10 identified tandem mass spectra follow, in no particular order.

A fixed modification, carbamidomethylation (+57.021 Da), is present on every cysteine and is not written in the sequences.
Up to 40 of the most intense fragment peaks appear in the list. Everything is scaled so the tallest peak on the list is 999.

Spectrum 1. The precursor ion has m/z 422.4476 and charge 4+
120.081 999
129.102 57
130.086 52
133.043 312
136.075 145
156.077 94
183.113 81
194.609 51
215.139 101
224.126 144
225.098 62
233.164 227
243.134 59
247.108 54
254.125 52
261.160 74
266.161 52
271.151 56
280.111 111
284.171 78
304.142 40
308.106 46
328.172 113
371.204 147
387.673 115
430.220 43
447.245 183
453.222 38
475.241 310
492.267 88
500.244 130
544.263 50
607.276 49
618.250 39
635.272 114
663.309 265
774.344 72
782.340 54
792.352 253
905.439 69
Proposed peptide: NRGFCFLEYESHK [99%]
Peak assignments: 284.171 (y2+) | 371.204 (y3+) | 500.244 (y4+) | 663.309 (y5+) | 792.352 (y6+) | 905.439 (y7+) | 453.222 (y7++) | 271.151 (b2+) | 328.172 (b3+) | 475.241 (b4+) | 635.272 (b5+) | 782.340 (b6+) | 129.102 (y1-H2O+) | 130.086 (y1-NH3+) | 266.161 (y2-H2O+) | 774.344 (y6-H2O+) | 387.673 (y6-H2O++) | 254.125 (b2-NH3+) | 156.077 (b3-NH3++) | 618.250 (b5-NH3+) | 447.245 (a4+) | 607.276 (a5+) | 215.139 (internal-LE-CO) | 225.098 (internal-SH) | 233.164 (internal-FL-CO) | 243.134 (internal-LE) | 261.160 (internal-FL) | 280.111 (internal-FC-CO) | 308.106 (internal-FC) | 120.081 (immonium F) | 133.043 (immonium C(cam)) | 136.075 (immonium Y)

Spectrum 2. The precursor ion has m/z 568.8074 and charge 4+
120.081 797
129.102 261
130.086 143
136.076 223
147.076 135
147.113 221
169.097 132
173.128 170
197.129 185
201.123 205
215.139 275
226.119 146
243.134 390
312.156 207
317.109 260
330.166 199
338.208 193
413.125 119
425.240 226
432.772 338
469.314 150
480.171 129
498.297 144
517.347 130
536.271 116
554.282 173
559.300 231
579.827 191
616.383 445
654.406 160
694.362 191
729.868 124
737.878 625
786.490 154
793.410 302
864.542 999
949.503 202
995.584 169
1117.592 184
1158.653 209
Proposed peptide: ELLESLISNDYMPLHRTLK [99%]
Peak assignments: 147.113 (y1+) | 517.347 (y4+) | 654.406 (y5+) | 864.542 (y7+) | 432.772 (y7++) | 995.584 (y8+) | 498.297 (y8++) | 1158.653 (y9+) | 579.827 (y9++) | 694.362 (y11++) | 737.878 (y12++) | 243.134 (b2+) | 129.102 (y1-H2O+) | 130.086 (y1-NH3+) | 338.208 (b3-H2O+) | 554.282 (b5-H2O+) | 215.139 (a2+) | 173.128 (internal-SL-CO) | 201.123 (internal-SL) | 312.156 (internal-LES-H2O) | 317.109 (internal-SND) | 330.166 (internal-LES) | 480.171 (internal-SNDY) | 136.076 (immonium Y)

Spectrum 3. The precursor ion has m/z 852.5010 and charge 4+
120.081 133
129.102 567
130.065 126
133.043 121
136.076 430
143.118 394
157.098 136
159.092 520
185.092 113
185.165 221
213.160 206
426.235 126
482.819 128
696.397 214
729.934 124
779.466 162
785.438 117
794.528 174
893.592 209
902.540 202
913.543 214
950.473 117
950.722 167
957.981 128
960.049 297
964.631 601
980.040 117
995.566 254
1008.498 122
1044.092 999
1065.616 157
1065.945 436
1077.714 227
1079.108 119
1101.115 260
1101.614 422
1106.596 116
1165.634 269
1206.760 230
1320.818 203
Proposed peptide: LVLAARAVVAIENPADVFVISSRPFGQRAVLK [90%]
Peak assignments: 729.934 (y13++) | 779.466 (y14++) | 902.540 (y16++) | 960.049 (y17++) | 995.566 (y18++) | 1044.092 (y19++) | 696.397 (y19+++) | 1101.115 (y20++) | 1165.634 (y21++) | 1065.616 (y30+++) | 213.160 (b2+) | 794.528 (b8+) | 893.592 (b9+) | 964.631 (b10+) | 482.819 (b10++) | 1077.714 (b11+) | 1206.760 (b12+) | 129.102 (y1-H2O+) | 185.165 (a2+) | 120.081 (immonium F) | 1065.945 (y30+++ 13C) | 1101.614 (y20++ 13C)

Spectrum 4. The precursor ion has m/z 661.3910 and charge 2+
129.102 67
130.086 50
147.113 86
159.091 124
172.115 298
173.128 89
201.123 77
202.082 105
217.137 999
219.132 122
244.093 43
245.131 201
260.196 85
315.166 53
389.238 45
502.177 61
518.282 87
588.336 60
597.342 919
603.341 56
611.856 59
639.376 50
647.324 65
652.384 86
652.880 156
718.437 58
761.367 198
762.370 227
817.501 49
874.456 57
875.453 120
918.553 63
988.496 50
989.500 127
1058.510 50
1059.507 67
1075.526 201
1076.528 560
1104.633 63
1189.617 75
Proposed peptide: VTWTVLYRRK [90%]
Peak assignments: 147.113 (y1+) | 611.856 (y9++) | 201.123 (b2+) | 588.336 (b9++) | 129.102 (y1-H2O+) | 130.086 (y1-NH3+) | 718.437 (y5-NH3+) | 817.501 (y6-NH3+) | 918.553 (y7-NH3+) | 1104.633 (y8-NH3+) | 603.341 (y9-NH3++) | 173.128 (a2+) | 652.384 (precursor-H2O++) | 652.880 (precursor-NH3++) | 159.091 (immonium W)

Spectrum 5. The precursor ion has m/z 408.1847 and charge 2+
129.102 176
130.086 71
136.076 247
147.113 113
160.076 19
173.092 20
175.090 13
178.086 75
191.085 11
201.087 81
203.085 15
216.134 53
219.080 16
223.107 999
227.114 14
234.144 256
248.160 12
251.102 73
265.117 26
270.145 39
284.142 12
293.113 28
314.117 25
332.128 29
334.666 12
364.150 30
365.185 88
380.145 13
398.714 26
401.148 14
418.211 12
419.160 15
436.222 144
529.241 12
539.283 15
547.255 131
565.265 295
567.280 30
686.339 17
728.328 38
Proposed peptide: SYEAMSK [99%]
Peak assignments: 147.113 (y1+) | 234.144 (y2+) | 365.185 (y3+) | 436.222 (y4+) | 565.265 (y5+) | 728.328 (y6+) | 251.102 (b2+) | 380.145 (b3+) | 129.102 (y1-H2O+) | 130.086 (y1-NH3+) | 216.134 (y2-H2O+) | 418.211 (y4-H2O+) | 547.255 (y5-H2O+) | 223.107 (a2+) | 173.092 (internal-EA-CO) | 175.090 (internal-AM-CO) | 191.085 (internal-MS-CO) | 201.087 (internal-EA) | 203.085 (internal-AM) | 219.080 (internal-MS) | 265.117 (internal-YE-CO) | 293.113 (internal-YE) | 314.117 (internal-EAM-H2O) | 332.128 (internal-EAM) | 364.150 (internal-YEA) | 419.160 (internal-EAMS) | 136.076 (immonium Y)

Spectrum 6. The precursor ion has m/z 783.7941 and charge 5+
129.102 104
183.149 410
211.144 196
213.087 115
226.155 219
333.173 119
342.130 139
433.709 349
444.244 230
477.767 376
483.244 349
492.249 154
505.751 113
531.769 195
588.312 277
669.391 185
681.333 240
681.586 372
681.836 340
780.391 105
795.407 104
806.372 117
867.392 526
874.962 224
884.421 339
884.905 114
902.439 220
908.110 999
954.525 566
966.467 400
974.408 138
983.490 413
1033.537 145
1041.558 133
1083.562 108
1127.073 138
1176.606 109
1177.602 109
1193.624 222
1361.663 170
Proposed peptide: QPQRATSDVPIPDEQSTSQTPKPAENASPSTPKPAEK [90%]
Peak assignments: 444.244 (y4+) | 669.391 (y6+) | 954.525 (y9+) | 477.767 (y9++) | 1041.558 (y10+) | 874.962 (y17++) | 1083.562 (y21++) | 1127.073 (y22++) | 1361.663 (y26++) | 908.110 (y26+++) | 884.421 (b8+) | 983.490 (b9+) | 492.249 (b9++) | 1193.624 (b11+) | 129.102 (y1-H2O+) | 333.173 (b6-NH3++) | 867.392 (b8-NH3+) | 433.709 (b8-H2O++) | 966.467 (b9-NH3+) | 483.244 (b9-H2O++) | 531.769 (b10-H2O++) | 1176.606 (b11-NH3+) | 588.312 (b11-H2O++) | 780.391 (precursor-NH3^5) | 183.149 (internal-PI-CO) | 211.144 (internal-PI) | 213.087 (internal-PD) | 226.155 (internal-PK) | 342.130 (internal-PDE) | 1177.602 (b11-NH3+ 13C)

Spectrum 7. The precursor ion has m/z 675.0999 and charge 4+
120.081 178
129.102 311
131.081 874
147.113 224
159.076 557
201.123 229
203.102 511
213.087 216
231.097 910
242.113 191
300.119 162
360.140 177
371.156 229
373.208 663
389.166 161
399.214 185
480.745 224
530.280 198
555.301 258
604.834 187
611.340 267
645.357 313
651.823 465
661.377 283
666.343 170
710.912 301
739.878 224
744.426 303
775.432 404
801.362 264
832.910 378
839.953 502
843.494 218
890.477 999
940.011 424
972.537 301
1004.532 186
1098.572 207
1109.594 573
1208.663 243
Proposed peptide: SATELSTEVTEEVLVHEVVGSKPEK [99%]
Peak assignments: 147.113 (y1+) | 373.208 (y3+) | 645.357 (y6+) | 744.426 (y7+) | 843.494 (y8+) | 972.537 (y9+) | 1109.594 (y10+) | 555.301 (y10++) | 1208.663 (y11+) | 604.834 (y11++) | 661.377 (y12++) | 710.912 (y13++) | 775.432 (y14++) | 839.953 (y15++) | 890.477 (y16++) | 940.011 (y17++) | 1004.532 (y18++) | 1098.572 (y20++) | 159.076 (b2+) | 389.166 (b4+) | 129.102 (y1-H2O+) | 242.113 (b3-H2O+) | 371.156 (b4-H2O+) | 801.362 (b8-H2O+) | 131.081 (a2+) | 201.123 (internal-LS) | 203.102 (internal-TE-CO) | 213.087 (internal-TE-H2O) | 231.097 (internal-TE) | 360.140 (internal-TEE)

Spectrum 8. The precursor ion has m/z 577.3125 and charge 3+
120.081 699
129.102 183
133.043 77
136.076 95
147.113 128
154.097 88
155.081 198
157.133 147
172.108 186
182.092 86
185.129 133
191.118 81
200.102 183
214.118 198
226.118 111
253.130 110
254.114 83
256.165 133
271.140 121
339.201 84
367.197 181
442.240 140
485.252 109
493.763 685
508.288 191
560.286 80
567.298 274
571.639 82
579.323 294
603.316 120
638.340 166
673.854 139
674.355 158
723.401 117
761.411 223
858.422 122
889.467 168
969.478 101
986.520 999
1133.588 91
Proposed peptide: QAALAAAFPQGIRCQK [99%]
Peak assignments: 147.113 (y1+) | 761.411 (y6+) | 889.467 (y7+) | 986.520 (y8+) | 493.763 (y8++) | 1133.588 (y9+) | 567.298 (y9++) | 638.340 (y11++) | 673.854 (y12++) | 200.102 (b2+) | 271.140 (b3+) | 129.102 (y1-H2O+) | 485.252 (y8-NH3++) | 182.092 (b2-H2O+) | 253.130 (b3-H2O+) | 254.114 (b3-NH3+) | 367.197 (b4-NH3+) | 508.288 (b6-H2O+) | 579.323 (b7-H2O+) | 172.108 (a2+) | 571.639 (precursor-NH3+++) | 157.133 (internal-AL-CO) | 185.129 (internal-AL) | 214.118 (internal-AAA) | 226.118 (internal-PQ) | 256.165 (internal-AAL) | 120.081 (immonium F) | 133.043 (immonium C(cam)) | 674.355 (y12++ 13C)

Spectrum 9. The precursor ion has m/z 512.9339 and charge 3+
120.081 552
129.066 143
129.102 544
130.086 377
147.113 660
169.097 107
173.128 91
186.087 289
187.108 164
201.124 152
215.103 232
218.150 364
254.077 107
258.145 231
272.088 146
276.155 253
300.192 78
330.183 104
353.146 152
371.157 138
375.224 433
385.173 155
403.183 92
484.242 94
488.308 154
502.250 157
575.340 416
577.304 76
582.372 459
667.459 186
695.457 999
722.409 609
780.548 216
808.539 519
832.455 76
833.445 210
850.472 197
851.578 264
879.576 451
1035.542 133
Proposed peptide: VDSSLGQQFSIVEK [99%]
Peak assignments: 147.113 (y1+) | 276.155 (y2+) | 375.224 (y3+) | 488.308 (y4+) | 575.340 (y5+) | 722.409 (y6+) | 850.472 (y7+) | 1035.542 (y9+) | 215.103 (b2+) | 502.250 (b5+) | 129.102 (y1-H2O+) | 130.086 (y1-NH3+) | 258.145 (y2-H2O+) | 832.455 (y7-H2O+) | 833.445 (y7-NH3+) | 371.157 (b4-H2O+) | 484.242 (b5-H2O+) | 187.108 (a2+) | 173.128 (internal-SL-CO) | 186.087 (internal-GQ) | 201.124 (internal-SL) | 300.192 (internal-SIV) | 403.183 (internal-DSSL) | 120.081 (immonium F)

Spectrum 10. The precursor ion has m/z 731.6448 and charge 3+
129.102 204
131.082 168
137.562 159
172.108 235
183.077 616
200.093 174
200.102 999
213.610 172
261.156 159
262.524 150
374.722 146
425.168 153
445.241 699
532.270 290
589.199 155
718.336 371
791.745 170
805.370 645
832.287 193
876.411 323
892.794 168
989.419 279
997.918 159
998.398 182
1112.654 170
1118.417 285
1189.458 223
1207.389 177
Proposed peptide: AQADDDKDGDGTQASGESPSNK [90%]
Peak assignments: 261.156 (y2+) | 131.082 (y2++) | 445.241 (y4+) | 532.270 (y5+) | 718.336 (y7+) | 805.370 (y8+) | 876.411 (y9+) | 200.102 (b2+) | 1189.458 (b12+) | 129.102 (y1-H2O+) | 183.077 (b2-NH3+) | 172.108 (a2+)

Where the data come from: The sample was prepared from Trichoplusia ni. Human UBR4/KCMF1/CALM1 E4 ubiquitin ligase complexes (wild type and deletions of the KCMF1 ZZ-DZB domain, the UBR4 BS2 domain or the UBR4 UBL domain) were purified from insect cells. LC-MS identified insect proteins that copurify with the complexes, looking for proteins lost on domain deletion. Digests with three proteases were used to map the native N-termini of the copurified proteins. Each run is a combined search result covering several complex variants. The sample: strain: High Five cells; material: purified recombinant human UBR4/KCMF1/CALM1 complex with copurified insect proteins; extract: HisTrap affinity and size-exclusion purification. For digestion, trypsin was used. Setup: Orbitrap Exploris 480, HCD.